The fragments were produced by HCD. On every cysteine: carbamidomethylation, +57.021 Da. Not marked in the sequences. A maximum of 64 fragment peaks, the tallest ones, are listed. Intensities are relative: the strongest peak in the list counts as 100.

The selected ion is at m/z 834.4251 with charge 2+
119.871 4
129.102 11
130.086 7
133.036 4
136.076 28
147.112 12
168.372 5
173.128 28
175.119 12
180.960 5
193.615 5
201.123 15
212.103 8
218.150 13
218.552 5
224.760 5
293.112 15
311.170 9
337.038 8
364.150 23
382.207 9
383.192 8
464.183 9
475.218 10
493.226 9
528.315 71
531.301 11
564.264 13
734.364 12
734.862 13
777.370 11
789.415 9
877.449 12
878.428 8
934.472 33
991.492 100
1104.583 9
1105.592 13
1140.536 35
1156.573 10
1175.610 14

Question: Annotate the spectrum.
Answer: 147.112 y1, 218.150 y2, 528.315 y5, 877.449 y8, 934.472 y9, 991.492 y10, 1104.583 y11, 1175.610 y12, 201.123 b2, 493.226 b4, 564.264 b5, 734.364 b7, 1140.536 b11, 129.102 y1-H2O, 130.086 y1-NH3, 475.218 b4-H2O, 173.128 a2, 212.103 int. PN, 293.112 int. YE, 311.170 int. PNV, 364.150 int. YEA, 382.207 int. PNVA, 136.076 imm. Y

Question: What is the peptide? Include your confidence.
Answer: SIYEALGGPHDPNVAK (prob. 99%)